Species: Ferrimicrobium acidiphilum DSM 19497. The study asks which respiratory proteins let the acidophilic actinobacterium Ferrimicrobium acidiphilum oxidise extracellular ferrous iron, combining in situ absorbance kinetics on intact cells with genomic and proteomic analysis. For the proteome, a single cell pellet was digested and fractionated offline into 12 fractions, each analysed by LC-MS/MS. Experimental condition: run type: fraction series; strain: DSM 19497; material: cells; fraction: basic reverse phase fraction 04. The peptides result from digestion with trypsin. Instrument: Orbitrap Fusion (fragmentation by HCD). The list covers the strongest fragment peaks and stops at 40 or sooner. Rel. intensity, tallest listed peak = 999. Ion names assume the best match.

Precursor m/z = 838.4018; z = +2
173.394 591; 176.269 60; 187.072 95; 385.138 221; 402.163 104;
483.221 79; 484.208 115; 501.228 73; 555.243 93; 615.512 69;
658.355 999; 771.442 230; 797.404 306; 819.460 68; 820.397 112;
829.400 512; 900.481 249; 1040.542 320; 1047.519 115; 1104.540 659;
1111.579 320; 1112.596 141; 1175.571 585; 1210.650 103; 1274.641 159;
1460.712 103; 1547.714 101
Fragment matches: 658.355 [y6+] | 771.442 [y7+ +L] | 900.481 [y8+ +E] | 1047.519 [y9+ +M(+15.99)] | 1104.540 [y10+ +G] | 1175.571 [y11+ +A] | 1274.641 [y12+ +V] | 1460.712 [y14+ +GE] | 402.163 [b4+] | 501.228 [b5+ +V] | 1040.542 [y10-CH4SO+] | 1111.579 [y11-CH4SO+] | 1210.650 [y12-CH4SO+] | 385.138 [b4-NH3+] | 483.221 [b5-H2O+] | 484.208 [b5-NH3+] | 555.243 [b6-NH3+] | 829.400 [precursor-H2O++] | 187.072 [internal GE]
Suggested sequence: QSGEVAGM(+15.99)ELPSGLER - near certain, 99%
Elemental formula: C68H114N20O27S; Mass error: +0.4 ppm; Explained intensity: 78%; Bonds covered: 8 of 15; From protein: phosphoribosylaminoimidazolesuccinocarboxamide synthase (purC1, A0A0D8FWD6); Protein positions: 119-134; Taxon: Ferrimicrobium acidiphilum; Stretches of unproven order: Q1-S2, G3-E4, P11-R16